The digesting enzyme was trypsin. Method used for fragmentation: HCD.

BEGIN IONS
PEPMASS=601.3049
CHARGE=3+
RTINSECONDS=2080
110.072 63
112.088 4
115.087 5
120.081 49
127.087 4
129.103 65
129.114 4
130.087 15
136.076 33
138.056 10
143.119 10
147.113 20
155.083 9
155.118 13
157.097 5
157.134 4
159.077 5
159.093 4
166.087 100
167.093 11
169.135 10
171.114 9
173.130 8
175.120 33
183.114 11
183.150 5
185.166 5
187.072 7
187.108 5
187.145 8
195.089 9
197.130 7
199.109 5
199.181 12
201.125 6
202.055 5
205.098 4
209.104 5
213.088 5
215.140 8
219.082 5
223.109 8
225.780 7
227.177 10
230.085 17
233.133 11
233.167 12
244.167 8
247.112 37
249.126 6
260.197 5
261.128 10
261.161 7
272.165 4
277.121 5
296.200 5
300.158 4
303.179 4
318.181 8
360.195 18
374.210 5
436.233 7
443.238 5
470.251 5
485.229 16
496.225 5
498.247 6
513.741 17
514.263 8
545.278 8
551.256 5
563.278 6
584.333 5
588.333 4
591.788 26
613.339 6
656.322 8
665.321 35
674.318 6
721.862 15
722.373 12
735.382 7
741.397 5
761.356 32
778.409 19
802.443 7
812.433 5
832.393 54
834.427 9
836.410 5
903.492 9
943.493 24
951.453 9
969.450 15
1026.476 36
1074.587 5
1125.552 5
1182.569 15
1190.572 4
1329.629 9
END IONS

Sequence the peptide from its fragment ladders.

For the precursor at m/z 601.3049 in charge state 3+, the neutral mass is 1800.893 Da.

The y-ion series, read from the C-terminus, with a start of 19.018 (water plus a proton):
y1 175.120: +156.102 = R
y2 303.179: +128.059 = Q
y4 545.278: +242.099 = a gap (could be N + Q, in either order)
y5 674.318: +129.040 = E
y6 761.356: +87.038 = S
y7 832.393: +71.037 = A
y8 969.450: +137.057 = H
y9 1026.476: +57.026 = G
y10 1125.552: +99.076 = V
y11 1182.569: +57.017 = G
y12 1329.629: +147.060 = F
The gap from the last y ion to the whole peptide (MH+) is 472.27, which corresponds to an unresolved gap

Reading from the N-terminal end, the b series starts at a proton (1.007):
b2 247.112: +246.105 = a gap (could be M(+15.99) + V, in either order)
b3 360.195: +113.083 = L/I

Across the two ladders, b 360.195 to the complement of y 1329.629: 113.08 = L/I

What the steps support is [246.105 Da]LLFGVGHASE[242.099 Da]QR; they leave the rest open. I and L are not distinguished.

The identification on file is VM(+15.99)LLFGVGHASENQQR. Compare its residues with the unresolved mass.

The gap of 246.105 is VM(+15.99), calculated 246.104.
The gap of 242.099 is NQ, calculated 242.102.
Its calculated mass is 1800.894 Da, and the precursor gives 1800.893.

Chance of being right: 0.99
Peak assignments: 129.103 = int. GV-28, 110.072 = Imm-H, 832.393 = y7, 120.081 = Imm-F, 247.112 = b2, 1026.476 = y9, 665.321 = y12^2+, 175.120 = y1, 761.356 = y6, 591.788 = y11^2+, 778.409 = y14^2+, 360.195 = b3, 513.741 = y9^2+, 485.229 = y8^2+, 721.862 = y13^2+, 1182.569 = y11, 969.450 = y8, 199.181 = int. LL-28, 233.167 = int. LF-28, 183.114 = b2-64, 233.133 = int. M(+15.99)L-28, 167.093 = int. GH-28, 261.128 = int. M(+15.99)L, 227.177 = int. LL, 1329.629 = y12, 951.453 = y8-18, 195.089 = int. GH, 318.181 = int. LFG, 545.278 = y4, 656.322 = y5-18, 261.161 = int. LF, 563.278 = y10^2+, 674.318 = y5, 209.104 = int. HA, 159.077 = int. AS, 296.200 = b3-64, 157.097 = int. GV, 1125.552 = y10, 374.210 = int. M(+15.99)LL, 303.179 = y2, 205.098 = int. FG, 112.088 = Imm-R-17, 129.114 = Imm-R